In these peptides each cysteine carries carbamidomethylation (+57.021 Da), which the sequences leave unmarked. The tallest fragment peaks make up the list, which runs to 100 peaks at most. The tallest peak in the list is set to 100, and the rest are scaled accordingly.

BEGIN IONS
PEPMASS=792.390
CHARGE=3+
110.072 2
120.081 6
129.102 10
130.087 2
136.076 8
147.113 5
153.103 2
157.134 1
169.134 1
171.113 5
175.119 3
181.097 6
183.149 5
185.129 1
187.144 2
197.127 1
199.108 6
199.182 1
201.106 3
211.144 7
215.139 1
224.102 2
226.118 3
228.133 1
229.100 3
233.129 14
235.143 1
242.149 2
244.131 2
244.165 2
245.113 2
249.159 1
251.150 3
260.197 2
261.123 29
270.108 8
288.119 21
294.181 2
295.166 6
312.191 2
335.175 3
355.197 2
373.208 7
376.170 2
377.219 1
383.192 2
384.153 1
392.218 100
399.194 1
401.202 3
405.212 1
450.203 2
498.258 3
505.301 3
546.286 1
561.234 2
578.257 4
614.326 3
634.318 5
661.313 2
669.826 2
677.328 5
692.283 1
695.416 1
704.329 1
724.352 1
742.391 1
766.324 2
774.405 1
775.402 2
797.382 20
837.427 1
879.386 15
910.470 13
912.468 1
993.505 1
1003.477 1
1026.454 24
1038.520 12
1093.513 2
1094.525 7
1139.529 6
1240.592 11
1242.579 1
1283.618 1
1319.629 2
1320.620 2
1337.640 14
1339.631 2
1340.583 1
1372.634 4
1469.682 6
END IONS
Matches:
  LGDKGYYIQPTIFSDVQDGMK 99%
Modifications: none
Chemical formula: C107H163N25O34S
Theoretical neutral mass: 2374.1515 Da
Intensity explained: 48%
Backbone bonds with an ion: 14 of 20
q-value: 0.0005
Protein match: Aldehyde dehydrogenase domain-containing protein (LOC100833155, I1GZ41)
Position in protein: 421-441
Protein's organism: Brachypodium distachyon
Measured neutral mass: 2374.148 Da
Peak labels: imm F (120.081), y1-H2O (129.102), y1-NH3 (130.087), imm Y (136.076), y1 (147.113), b2-H2O (153.103), b2 (171.113), internal-TI-CO (187.144), internal-TI-H2O (197.127), b4-NH3++ (199.108), internal-TI (215.139), internal-QP (226.118), internal-VQ (228.133), internal-IQ (242.149), internal-DK (244.131), y2-NH3 (261.123), internal-PTI-H2O (294.181), internal-PTI (312.191), y3 (335.175), internal-GYY (384.153), b7++ (399.194), internal-YIQ (405.212), y4 (450.203), y5-NH3 (561.234), y5 (578.257), b6 (634.318), y6 (677.328), y13-H2O++ (724.352), b7 (797.382), y8 (879.386), b8 (910.470), y9 (1026.454), b9 (1038.520), y19-NH3++ (1094.525), y10 (1139.529), y11 (1240.592), y12-H2O (1319.629), y12-NH3 (1320.620), y12 (1337.640)

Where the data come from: Origin (species): Brachypodium distachyon. Recorded for this sample: material: leaf; health: healthy; extract: co-immunoprecipitation eluate, in-gel trypsin digest. The peptides result from digestion with trypsin. Mass spectrometer used: Q Exactive HF. Where isotope peaks gave a fragment's charge, it was converted to its singly charged m/z.